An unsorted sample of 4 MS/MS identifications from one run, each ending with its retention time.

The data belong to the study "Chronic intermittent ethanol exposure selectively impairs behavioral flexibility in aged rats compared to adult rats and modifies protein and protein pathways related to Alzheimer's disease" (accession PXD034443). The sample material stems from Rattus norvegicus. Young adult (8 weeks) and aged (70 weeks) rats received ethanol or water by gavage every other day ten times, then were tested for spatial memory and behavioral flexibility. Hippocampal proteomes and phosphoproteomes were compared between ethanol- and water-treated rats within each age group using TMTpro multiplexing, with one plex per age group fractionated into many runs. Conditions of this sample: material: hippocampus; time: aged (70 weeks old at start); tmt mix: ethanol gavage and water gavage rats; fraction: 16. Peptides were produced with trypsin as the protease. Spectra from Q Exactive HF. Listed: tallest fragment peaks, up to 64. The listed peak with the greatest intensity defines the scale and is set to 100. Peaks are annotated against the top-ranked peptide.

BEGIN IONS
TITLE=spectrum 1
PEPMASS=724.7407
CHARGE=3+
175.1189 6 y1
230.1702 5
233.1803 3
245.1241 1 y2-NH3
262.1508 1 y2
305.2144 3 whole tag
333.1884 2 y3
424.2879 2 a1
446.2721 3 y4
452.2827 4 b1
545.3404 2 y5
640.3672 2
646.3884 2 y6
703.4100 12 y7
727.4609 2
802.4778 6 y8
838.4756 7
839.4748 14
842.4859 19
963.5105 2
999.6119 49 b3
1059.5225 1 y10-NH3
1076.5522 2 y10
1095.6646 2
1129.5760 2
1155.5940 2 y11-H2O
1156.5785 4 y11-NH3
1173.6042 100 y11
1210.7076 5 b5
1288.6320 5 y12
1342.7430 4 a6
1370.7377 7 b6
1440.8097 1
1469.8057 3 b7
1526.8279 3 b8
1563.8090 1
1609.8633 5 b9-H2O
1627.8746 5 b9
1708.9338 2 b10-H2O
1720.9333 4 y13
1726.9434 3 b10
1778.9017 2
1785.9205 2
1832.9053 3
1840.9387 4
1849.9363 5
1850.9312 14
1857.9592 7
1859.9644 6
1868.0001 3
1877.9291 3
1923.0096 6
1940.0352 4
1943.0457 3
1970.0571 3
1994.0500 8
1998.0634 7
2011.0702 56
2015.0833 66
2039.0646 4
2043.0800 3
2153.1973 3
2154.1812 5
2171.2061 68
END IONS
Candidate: (+304.21)-FK(+304.21)DPNC(+57.02)VGTVLASR
Confidence: firm
Elution time: 58.3 minutes

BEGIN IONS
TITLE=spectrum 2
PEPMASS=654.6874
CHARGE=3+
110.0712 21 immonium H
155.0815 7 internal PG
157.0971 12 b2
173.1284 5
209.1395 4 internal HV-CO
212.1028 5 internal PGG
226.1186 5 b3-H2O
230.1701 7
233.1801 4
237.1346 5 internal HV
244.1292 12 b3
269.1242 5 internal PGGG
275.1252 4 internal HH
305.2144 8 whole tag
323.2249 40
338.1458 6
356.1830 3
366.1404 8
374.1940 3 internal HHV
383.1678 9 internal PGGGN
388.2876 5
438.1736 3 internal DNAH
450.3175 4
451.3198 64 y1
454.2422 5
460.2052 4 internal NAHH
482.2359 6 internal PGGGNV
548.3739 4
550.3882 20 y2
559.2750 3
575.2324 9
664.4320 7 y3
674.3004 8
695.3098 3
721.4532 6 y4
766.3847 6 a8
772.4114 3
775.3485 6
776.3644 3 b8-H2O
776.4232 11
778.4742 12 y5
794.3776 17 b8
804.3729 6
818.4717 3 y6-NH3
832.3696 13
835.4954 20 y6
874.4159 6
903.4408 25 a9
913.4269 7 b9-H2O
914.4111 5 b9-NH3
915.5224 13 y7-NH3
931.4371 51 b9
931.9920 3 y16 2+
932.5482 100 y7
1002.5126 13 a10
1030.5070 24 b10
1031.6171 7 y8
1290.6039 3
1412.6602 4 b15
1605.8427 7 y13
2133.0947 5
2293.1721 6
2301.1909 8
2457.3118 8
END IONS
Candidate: VGSLDNAHHVPGGGNVK(+304.21)
Confidence: firm
Elution time: 27.0 minutes

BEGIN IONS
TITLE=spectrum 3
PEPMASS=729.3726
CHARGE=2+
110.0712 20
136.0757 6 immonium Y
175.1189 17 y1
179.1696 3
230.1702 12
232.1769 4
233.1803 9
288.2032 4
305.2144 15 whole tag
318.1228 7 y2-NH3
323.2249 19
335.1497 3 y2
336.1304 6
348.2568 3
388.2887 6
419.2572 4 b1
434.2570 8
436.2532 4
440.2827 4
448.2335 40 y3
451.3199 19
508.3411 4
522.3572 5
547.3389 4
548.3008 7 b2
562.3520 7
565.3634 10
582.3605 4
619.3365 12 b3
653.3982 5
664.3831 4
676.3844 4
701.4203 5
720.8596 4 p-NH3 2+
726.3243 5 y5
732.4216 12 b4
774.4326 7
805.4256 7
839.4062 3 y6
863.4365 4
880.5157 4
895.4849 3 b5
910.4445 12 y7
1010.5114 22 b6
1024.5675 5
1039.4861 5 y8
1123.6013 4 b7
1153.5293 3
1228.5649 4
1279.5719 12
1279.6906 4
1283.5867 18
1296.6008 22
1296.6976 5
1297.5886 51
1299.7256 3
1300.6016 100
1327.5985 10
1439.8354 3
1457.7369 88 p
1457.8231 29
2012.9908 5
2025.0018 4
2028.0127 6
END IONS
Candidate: (+304.21)-NEAIYDIC(+57.02)R
Confidence: firm
Elution time: 50.5 minutes

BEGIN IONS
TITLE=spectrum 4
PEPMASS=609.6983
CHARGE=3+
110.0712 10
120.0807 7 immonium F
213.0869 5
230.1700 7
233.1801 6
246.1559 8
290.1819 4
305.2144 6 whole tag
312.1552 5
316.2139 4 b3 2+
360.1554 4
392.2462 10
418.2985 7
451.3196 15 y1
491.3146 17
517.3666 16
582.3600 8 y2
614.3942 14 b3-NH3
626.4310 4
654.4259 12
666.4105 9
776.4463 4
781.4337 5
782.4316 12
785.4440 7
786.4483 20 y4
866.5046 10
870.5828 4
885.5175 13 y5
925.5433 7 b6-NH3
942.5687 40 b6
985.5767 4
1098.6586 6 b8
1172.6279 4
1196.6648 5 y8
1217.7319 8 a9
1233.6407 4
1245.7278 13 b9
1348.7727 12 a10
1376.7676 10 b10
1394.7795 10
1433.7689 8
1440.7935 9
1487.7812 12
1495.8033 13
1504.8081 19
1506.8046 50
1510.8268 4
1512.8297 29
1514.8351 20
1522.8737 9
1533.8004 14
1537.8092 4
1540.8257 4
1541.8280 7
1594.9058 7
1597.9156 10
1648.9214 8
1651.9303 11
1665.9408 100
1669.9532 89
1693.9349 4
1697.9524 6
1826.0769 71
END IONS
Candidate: (+304.21)-GLRPVDVGFMK(+304.21)
Confidence: firm
Elution time: 64.6 minutes